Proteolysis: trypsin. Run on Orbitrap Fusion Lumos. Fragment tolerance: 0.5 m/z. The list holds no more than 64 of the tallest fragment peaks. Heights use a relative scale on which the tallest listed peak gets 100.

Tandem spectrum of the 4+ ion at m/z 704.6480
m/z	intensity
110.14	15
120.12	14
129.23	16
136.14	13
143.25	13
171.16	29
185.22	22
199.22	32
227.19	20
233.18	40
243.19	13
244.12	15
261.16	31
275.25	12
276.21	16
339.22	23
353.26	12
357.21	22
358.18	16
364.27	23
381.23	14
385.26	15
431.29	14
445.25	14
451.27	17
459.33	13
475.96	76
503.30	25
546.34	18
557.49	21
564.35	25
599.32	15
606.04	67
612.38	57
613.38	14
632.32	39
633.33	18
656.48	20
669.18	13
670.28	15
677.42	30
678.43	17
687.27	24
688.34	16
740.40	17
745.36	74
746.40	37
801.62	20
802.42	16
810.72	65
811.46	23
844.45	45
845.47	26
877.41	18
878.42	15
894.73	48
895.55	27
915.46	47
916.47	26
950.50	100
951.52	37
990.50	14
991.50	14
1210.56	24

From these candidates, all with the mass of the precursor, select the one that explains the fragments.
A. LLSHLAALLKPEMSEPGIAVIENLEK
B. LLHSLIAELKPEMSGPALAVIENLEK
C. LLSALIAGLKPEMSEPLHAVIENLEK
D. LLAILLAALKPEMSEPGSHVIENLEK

Answer: B, LLHSLIAELKPEMSGPALAVIENLEK. The number of matched b and y ions is 14 for A, 18 for B, 12 for C and 10 for D.

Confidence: 99%
Fragment annotation:
276.21  y2
503.30  y4
632.32  y5
745.36  y6
844.45  y7
915.46  y8
227.19  b2
364.27  b3
451.27  b4
564.35  b5
677.42  b6
339.22  b6++
877.41  b8
990.50  b9
810.72  b15++
894.73  b17++
546.34  b5-H2O
199.22  a2
110.14  imm(H)
633.33  y5 13C
678.43  b6 13C
746.40  y6 13C
845.47  y7 13C
916.47  y8 13C